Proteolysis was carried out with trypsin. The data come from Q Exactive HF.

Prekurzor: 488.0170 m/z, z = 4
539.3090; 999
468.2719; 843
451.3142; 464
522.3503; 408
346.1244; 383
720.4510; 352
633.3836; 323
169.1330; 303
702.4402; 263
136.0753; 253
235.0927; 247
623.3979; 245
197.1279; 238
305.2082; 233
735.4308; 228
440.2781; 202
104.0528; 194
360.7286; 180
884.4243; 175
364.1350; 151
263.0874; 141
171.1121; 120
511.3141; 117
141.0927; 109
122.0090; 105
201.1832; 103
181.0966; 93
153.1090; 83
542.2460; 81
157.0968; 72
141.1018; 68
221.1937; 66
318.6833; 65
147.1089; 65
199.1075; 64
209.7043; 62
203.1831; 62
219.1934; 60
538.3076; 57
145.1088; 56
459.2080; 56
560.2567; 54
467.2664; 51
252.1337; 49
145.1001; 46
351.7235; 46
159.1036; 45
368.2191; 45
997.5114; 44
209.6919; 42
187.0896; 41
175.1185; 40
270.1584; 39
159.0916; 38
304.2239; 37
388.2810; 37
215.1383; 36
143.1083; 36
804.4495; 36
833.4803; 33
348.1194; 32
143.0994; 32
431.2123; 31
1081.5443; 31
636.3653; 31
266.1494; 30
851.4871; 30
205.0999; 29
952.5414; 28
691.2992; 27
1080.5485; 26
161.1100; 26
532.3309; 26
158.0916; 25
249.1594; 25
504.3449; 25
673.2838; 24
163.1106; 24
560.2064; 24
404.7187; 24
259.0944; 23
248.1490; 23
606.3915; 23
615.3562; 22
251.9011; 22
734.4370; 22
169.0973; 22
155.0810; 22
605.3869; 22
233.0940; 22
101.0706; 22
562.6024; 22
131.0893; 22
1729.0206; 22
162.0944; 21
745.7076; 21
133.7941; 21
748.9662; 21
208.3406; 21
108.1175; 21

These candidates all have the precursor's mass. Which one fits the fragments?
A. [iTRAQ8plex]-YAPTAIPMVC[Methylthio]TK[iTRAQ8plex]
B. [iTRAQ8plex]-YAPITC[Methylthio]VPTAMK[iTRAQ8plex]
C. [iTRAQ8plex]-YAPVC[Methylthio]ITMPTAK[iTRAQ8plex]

Candidate C: [iTRAQ8plex]-YAPVC[Methylthio]ITMPTAK[iTRAQ8plex].

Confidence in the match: 0.99
Annotation: 104.05 -> immonium M, 136.08 -> immonium Y, 141.10 -> int(AP-CO), 169.10 -> int(AP), 169.13 -> int(PV-CO), 171.11 -> int(PT-CO), 181.10 -> int(PT-H2O), 197.13 -> int(PV), 199.11 -> int(PT), 205.10 -> int(TM-CO), 215.14 -> int(IT), 233.09 -> int(TM), 235.09 -> int(C[Methylthio]I-CO), 263.09 -> int(C[Methylthio]I), 305.21 -> cleaved tag, 346.12 -> int(PVC[Methylthio]), 351.72 -> y4-H2O(2+), 360.73 -> y4(2+), 364.14 -> int(C[Methylthio]IT), 440.28 -> a1, 451.31 -> y1, 459.21 -> int(PVC[Methylthio]I), 468.27 -> b1, 511.31 -> a2, 522.35 -> y2, 539.31 -> b2, 560.26 -> int(PVC[Methylthio]IT), 605.39 -> y3-H2O, 623.40 -> y3, 636.37 -> b3, 702.44 -> y4-H2O, 720.45 -> y4, 735.43 -> b4, 833.48 -> y5-H2O, 851.49 -> y5, 884.42 -> b5, 952.54 -> y6, 997.51 -> b6, 1080.55 -> b7-H2O, 1081.54 -> b7-H2O+i